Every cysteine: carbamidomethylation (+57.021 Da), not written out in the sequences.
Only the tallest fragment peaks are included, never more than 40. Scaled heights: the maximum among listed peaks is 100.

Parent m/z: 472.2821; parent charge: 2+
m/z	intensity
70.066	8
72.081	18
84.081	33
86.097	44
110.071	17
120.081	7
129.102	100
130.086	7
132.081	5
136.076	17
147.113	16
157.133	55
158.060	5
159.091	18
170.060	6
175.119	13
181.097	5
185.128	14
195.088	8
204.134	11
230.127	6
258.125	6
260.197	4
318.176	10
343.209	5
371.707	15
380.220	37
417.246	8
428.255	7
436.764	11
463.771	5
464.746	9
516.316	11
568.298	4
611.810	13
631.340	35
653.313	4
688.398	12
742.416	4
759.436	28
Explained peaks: V immonium (72.081) | K-NH3 immonium (84.081) | L/I immonium (86.097) | y1-H2O (129.102) | y1-NH3 (130.086) | y1 (147.113) | a2 (157.133) | b2 (185.128) | y2 (204.134) | y3 (318.176) | y7-NH3²⁺ (371.707) | y7²⁺ (380.220) | y4 (417.246) | y8²⁺ (436.764) | precursor-NH3²⁺ (463.771) | y5 (516.316) | y6 (631.340) | y7-NH3 (742.416) | y7 (759.436)
Proposed peptide: ALKDVVNGK (confident)
Modifications: none; Chemical formula: C41H74N12O13; Bond coverage: 8 of 8; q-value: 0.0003; Neutral mass: 942.550 Da

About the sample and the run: Proteolysis was carried out with trypsin.